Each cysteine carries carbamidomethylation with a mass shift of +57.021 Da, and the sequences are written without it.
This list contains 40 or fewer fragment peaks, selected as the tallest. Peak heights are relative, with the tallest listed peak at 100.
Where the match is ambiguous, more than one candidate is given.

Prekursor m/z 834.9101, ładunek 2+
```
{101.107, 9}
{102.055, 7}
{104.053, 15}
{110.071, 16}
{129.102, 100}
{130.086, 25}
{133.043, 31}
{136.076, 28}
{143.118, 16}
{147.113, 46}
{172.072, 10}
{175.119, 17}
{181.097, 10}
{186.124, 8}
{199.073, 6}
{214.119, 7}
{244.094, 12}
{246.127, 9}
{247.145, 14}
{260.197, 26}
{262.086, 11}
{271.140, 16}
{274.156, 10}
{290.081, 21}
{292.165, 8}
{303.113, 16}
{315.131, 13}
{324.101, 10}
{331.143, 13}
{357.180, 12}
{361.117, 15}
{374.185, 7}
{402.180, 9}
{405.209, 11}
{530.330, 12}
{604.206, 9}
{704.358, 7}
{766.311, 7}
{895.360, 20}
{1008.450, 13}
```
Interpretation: KYCEANELMGNVIK
Match confidence: 99%
Other candidates: none close
Calculated monoisotopic mass: 1667.8011 Da | From protein: Pyruvate carboxylase (CSKR_100146, A0A8T1LZE6) | Observed mass: 1667.806 Da | Order not fixed by the main ion series: K1-Y2, C3-N6, G10-V12
Peak assignments: 101.107 a1, 102.055 immonium E, 104.053 immonium M, 129.102 y1-H2O, 130.086 y1-NH3, 133.043 immonium C(cam), 136.076 immonium Y, 147.113 y1, 260.197 y2, 271.140 internal GNV, 274.156 b2-H2O, 292.165 b2, 303.113 internal MGN, 315.131 internal EAN, 357.180 internal NEL, 361.117 internal CEA, 402.180 internal MGNV, 530.330 y5, 766.311 b6, 895.360 b7, 1008.450 b8

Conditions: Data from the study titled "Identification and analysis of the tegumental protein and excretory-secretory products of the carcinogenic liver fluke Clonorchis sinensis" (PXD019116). The study's record names Rattus norvegicus and Clonorchis sinensis. Proteome characterisation of adult Clonorchis sinensis liver flukes, a carcinogenic parasite, to find excretory-secretory products, tegument proteins and outer surface proteins. Three fractions were each analysed once: 6-h culture supernatant, sequentially extracted tegument, and surface-biotinylated proteins purified by streptavidin. The sample: time: adult stage. enzyme=trypsin. The instrument was LTQ Orbitrap Elite.